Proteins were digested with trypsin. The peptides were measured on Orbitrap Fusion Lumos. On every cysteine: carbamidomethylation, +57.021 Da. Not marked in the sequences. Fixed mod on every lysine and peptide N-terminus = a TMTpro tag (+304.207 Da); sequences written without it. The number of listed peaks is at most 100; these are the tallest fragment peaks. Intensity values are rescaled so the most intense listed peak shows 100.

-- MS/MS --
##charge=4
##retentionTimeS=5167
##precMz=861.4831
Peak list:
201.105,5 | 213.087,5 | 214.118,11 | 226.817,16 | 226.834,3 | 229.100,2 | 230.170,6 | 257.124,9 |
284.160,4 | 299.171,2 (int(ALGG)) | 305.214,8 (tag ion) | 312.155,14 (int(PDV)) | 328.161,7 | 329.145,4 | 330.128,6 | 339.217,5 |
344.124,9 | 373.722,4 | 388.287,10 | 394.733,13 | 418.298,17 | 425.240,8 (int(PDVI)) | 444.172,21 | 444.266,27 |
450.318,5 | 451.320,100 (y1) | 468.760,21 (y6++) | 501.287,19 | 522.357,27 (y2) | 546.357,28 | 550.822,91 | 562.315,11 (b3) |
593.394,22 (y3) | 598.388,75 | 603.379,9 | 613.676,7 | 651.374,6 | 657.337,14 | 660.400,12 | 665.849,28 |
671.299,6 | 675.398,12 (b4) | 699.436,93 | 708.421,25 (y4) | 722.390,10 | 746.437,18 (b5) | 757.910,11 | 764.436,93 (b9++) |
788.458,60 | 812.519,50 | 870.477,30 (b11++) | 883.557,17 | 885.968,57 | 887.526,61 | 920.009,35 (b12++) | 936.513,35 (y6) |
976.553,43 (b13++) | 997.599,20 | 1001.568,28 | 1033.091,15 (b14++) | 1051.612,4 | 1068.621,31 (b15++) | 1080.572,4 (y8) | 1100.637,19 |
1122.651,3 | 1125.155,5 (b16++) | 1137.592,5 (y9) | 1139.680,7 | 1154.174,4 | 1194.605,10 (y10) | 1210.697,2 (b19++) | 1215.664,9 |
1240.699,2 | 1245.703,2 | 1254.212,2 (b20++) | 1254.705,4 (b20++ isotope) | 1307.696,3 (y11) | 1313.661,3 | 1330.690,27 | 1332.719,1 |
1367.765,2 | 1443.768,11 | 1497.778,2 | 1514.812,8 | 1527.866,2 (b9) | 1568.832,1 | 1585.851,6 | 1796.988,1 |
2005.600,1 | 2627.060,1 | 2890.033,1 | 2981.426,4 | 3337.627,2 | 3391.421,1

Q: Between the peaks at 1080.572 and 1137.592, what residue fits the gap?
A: Between the peaks lies a gap of 57.020, matching glycine (G), for which the residue mass is 57.021.

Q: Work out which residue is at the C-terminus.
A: K, lysine.

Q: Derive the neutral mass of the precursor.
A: Neutral mass: 3441.903 Da; formula: (m/z − 1.00728) × 4.

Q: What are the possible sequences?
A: GAELAN[Deamidated]SFKPDVIIALGGGSPMDAAK
Posterior probability: 95%

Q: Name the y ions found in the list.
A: y1, y2, y3, y4, y6, y8, y9, y10 and y11.

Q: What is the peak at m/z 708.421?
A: m/z 708.421 represents y4, namely the last 4 residues (DAAK), charge 1+.

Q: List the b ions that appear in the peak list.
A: b3, b4, b5, b9, b11, b12, b13, b14, b15, b16, b19 and b20.